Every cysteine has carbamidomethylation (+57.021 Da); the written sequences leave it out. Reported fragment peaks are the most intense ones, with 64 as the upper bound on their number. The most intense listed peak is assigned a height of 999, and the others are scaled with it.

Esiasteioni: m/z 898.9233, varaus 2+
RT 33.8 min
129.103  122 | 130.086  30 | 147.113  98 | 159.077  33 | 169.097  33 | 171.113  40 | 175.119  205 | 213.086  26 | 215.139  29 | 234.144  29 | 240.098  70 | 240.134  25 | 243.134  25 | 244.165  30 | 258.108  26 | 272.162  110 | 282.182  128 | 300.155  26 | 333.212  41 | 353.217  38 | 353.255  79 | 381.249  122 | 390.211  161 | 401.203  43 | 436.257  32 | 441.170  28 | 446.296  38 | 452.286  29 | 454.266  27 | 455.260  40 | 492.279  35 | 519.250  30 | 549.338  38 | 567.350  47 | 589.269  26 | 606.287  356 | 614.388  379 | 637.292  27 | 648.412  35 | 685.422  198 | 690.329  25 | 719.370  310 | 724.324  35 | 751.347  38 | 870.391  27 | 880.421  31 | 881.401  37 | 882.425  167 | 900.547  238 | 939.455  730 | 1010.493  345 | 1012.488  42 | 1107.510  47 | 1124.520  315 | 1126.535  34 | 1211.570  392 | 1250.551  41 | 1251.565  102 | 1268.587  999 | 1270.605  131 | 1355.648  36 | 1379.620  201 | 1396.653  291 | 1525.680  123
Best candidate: TGIEQGSNAGYLSESQR
P(correct): 99%
Alternatives: none found
Modifications: none | Mass error: -0.9 ppm | Explained intensity: 68% | Backbone bonds with an ion: 14 of 16 | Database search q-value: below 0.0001 | From protein: Trifunctional enzyme subunit alpha, mitochondrial (HADHA, B6UV59) | Residues: 310-326 | Neutral mass: 1795.832 Da | Residues the ladder does not order: T1-G2, S15-Q16
Annotated peaks:
ion	m/z
y12	1268.587
y8	939.455
y11	1211.570
y5	606.287
y9	1010.493
y10	1124.520
y6	719.370
y13	1396.653
y1	175.119
y13-NH3	1379.620
y7	882.425
y3	390.211
y14	1525.680
b3	272.162
y12-NH3	1251.565
EQ-H2O internal	240.098
y10-NH3	1107.510
b4	401.203
GI internal	171.113
b2	159.077
y4	519.250
a3	244.165
IE-CO internal	215.139
EQ internal	258.108
GIE internal	300.155
IE internal	243.134

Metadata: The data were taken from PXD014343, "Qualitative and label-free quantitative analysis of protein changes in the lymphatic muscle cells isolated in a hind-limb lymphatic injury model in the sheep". Taxonomy: Ovis aries. Sample details: material: primary lymphatic muscle cells (cultured); medium: DMEM high glucose with 10% fetal bovine serum; pooling: cells pooled from three sheep by leg of origin. Digested with trypsin. Note that the instrument was Q Exactive.